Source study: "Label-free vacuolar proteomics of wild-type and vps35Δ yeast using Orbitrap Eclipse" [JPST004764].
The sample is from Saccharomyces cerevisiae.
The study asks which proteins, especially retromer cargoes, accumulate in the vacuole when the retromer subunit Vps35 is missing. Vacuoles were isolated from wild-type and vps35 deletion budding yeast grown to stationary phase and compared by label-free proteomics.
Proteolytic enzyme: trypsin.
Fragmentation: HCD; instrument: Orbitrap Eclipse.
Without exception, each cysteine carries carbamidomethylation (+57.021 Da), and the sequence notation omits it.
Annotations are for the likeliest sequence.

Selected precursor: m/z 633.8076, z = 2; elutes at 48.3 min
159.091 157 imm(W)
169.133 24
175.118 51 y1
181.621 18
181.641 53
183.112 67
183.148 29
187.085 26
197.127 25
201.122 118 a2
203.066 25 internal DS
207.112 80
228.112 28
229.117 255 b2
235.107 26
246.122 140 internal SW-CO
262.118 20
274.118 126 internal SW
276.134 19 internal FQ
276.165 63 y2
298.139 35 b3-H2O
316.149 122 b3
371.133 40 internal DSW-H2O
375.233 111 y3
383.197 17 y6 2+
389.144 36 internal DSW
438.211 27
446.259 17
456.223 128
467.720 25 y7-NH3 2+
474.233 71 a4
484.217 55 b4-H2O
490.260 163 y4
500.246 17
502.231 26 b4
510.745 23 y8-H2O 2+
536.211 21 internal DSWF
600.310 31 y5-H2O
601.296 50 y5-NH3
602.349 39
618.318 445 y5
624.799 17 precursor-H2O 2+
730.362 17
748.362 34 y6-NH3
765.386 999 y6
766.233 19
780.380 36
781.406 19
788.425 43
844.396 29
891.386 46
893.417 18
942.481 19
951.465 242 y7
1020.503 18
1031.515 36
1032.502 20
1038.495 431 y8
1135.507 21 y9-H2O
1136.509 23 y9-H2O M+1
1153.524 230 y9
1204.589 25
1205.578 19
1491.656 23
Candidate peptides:
* LDSWFQDVTR, 0.99
Formula: C57H83N15O18
Calculated mass: 1265.6041 Da
Error: -2.7 ppm
Intensity explained: 81%
Bonds covered: 9 of 9
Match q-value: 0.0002
Organism: Saccharomyces cerevisiae
Termini: one end was not made by the enzyme